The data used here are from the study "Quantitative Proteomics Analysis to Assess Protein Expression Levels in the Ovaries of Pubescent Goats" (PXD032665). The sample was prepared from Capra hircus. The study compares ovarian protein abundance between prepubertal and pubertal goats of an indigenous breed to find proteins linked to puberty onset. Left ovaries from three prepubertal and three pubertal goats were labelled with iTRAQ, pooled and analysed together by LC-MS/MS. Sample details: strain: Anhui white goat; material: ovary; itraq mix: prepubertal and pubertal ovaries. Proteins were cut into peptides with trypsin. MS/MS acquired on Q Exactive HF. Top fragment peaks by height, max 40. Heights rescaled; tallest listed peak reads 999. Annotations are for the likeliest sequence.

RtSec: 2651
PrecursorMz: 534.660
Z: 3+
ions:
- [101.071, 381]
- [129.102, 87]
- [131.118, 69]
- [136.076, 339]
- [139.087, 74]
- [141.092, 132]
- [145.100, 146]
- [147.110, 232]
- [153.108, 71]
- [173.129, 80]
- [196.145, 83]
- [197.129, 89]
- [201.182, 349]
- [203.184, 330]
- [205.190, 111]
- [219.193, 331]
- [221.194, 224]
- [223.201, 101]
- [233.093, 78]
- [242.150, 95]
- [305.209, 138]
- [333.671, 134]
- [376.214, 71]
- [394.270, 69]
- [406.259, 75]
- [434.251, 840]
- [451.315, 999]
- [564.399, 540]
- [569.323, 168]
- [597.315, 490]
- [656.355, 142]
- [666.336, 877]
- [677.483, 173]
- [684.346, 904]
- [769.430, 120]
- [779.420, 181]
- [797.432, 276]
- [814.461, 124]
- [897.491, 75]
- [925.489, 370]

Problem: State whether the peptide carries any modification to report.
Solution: Yes, as follows: an iTRAQ 8-plex tag on the N-terminus and an iTRAQ 8-plex tag on K8.

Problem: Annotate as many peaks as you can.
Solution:
101.071	Q immonium
136.076	Y immonium
242.150	internal LQ
305.209	tag ion
406.259	a1
434.251	b1
451.315	y1
564.399	y2
569.323	a2
597.315	b2
656.355	a3
666.336	b3-H2O
677.483	y3
684.346	b3
769.430	a4
779.420	b4-H2O
797.432	b4
897.491	a5
925.489	b5

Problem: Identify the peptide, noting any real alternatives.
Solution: [iTRAQ8plex]-EYSLQILK[iTRAQ8plex] (prob. 99%)

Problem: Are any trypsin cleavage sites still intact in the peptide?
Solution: No.

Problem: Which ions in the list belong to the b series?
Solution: b1, b2, b3, b4 and b5.

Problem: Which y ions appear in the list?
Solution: y1, y2 and y3.

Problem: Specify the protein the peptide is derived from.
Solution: Serine hydroxymethyltransferase (SHMT2, A0A452DPN1), residues 347 to 354.